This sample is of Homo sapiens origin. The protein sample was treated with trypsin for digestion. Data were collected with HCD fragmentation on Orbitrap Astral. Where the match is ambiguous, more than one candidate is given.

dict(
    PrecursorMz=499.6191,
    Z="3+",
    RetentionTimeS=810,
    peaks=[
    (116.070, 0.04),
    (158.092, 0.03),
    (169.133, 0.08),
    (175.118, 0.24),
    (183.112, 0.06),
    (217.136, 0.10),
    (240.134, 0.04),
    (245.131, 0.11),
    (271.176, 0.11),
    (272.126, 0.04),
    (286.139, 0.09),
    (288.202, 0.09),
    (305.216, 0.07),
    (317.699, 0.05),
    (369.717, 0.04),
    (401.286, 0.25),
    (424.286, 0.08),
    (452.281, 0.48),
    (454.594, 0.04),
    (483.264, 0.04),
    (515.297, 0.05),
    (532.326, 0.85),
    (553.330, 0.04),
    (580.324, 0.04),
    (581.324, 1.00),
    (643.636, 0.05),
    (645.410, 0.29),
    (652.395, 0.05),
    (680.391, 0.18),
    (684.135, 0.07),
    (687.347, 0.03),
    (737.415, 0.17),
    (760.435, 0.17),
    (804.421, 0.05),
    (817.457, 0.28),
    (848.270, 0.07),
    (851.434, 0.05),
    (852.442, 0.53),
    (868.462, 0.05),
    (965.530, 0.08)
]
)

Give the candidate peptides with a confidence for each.
1. [TMTpro]-FEVGDIMLIR - near certain, 99%

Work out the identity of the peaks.
- 581.324: b2
- 532.326: y4
- 852.442: b5
- 452.281: b1
- 645.410: y5
- 817.457: y7
- 401.286: y3
- 175.118: y1
- 680.391: b3
- 760.435: y6
- 737.415: b4
- 245.131: internal IM
- 271.176: y2-NH3
- 217.136: internal IM-CO
- 286.139: internal EVG
- 288.202: y2
- 965.530: b6
- 424.286: a1
- 305.216: intact tag
- 515.297: y4-NH3
- 652.395: a3
- 272.126: internal VGD
- 553.330: a2
- 158.092: y1-NH3

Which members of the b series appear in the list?
b1, b2, b3, b4, b5 and b6.

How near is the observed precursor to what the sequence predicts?
m/z (calc) = 499.6204; error = -2.6 ppm.

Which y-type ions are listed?
y1, y2, y3, y4, y5, y6 and y7.